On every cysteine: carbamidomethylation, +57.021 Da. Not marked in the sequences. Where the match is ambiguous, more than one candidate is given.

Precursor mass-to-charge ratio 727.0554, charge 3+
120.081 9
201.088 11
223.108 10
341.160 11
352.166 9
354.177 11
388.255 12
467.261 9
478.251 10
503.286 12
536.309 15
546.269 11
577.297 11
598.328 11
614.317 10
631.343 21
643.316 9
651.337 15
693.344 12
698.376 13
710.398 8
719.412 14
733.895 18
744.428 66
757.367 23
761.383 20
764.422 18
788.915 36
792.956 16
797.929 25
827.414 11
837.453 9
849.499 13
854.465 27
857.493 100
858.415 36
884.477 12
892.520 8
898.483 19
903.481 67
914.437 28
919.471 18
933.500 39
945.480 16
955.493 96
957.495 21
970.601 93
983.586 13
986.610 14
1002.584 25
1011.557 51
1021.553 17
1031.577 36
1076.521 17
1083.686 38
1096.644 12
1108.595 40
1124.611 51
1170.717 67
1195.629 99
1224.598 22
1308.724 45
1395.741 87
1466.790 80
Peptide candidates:
- AEISALQASLSSEKLDFLEK, probability 99%
Mods: none
Calculated monoisotopic mass: 2178.1420 Da
Cleavages seen: 14 of 19
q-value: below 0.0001
Assigned peaks:
120.081 9 F immonium
201.088 11 b2
223.108 10 ?
341.160 11 ?
352.166 9 ?
354.177 11 ?
388.255 12 ?
467.261 9 ?
478.251 10 ?
503.286 12 ?
536.309 15 y4
546.269 11 ?
577.297 11 ?
598.328 11 ?
614.317 10 ?
631.343 21 ?
643.316 9 ?
651.337 15 y5
693.344 12 ?
698.376 13 y12(2+)
710.398 8 ?
719.412 14 ?
733.895 18 y13(2+)
744.428 66 ?
757.367 23 ?
761.383 20 ?
764.422 18 y6
788.915 36 y14-18(2+)
792.956 16 ?
797.929 25 y14(2+)
827.414 11 ?
837.453 9 ?
849.499 13 ?
854.465 27 y15(2+)
857.493 100 ?
858.415 36 ?
884.477 12 ?
892.520 8 y7
898.483 19 ?
903.481 67 ?
914.437 28 ?
919.471 18 ?
933.500 39 y17(2+)
945.480 16 ?
955.493 96 ?
957.495 21 ?
970.601 93 ?
983.586 13 ?
986.610 14 ?
1002.584 25 ?
1011.557 51 ?
1021.553 17 y8
1031.577 36 ?
1076.521 17 ?
1083.686 38 ?
1096.644 12 ?
1108.595 40 y9
1124.611 51 ?
1170.717 67 ?
1195.629 99 y10
1224.598 22 ?
1308.724 45 y11
1395.741 87 y12
1466.790 80 y13

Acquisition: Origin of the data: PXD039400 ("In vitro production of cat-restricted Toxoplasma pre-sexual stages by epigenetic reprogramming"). Species in the dataset: Homo sapiens and Toxoplasma gondii RH. Experimental condition: strain: RH AP2XII-1 mAID / AP2XI-2 mAID; material: infected human foreskin fibroblast cells; genotype: AP2XII-1 and AP2XI-2 conditional double knockdown (auxin-inducible degron); treatment: indole-3-acetic acid (AP2 depletion); time: 48 h; medium: DMEM with 10% fetal bovine serum. The protease here was trypsin. Acquired on Q Exactive HF.